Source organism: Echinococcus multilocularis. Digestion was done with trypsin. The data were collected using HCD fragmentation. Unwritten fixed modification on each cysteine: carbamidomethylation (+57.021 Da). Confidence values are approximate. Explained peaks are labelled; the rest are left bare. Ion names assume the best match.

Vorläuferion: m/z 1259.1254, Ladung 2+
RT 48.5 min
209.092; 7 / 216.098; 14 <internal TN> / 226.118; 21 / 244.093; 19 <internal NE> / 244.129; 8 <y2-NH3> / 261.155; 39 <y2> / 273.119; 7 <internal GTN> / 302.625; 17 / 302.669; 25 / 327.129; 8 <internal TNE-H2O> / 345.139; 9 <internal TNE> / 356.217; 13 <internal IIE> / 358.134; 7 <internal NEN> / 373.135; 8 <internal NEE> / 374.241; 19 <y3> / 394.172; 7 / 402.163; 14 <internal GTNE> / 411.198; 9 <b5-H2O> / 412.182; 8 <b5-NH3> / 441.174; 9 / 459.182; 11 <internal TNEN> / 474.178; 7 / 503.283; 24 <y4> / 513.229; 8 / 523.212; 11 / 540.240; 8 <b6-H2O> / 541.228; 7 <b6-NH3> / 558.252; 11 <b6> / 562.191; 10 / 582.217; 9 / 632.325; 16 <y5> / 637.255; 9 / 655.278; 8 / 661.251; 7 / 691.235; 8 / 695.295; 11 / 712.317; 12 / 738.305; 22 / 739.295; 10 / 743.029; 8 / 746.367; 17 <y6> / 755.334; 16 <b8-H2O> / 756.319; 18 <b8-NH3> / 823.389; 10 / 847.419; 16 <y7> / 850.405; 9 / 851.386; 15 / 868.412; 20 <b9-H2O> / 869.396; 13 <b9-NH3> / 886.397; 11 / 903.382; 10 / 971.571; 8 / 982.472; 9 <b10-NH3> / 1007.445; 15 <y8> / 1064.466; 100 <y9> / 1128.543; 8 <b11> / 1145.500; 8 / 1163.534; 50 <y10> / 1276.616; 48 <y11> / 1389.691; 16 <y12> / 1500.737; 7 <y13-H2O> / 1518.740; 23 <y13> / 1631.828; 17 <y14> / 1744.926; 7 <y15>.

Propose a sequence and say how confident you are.
GVGTNENTIIEIIVGCTNEEINK
Est. probability: 99%
Alternative assignments: nothing close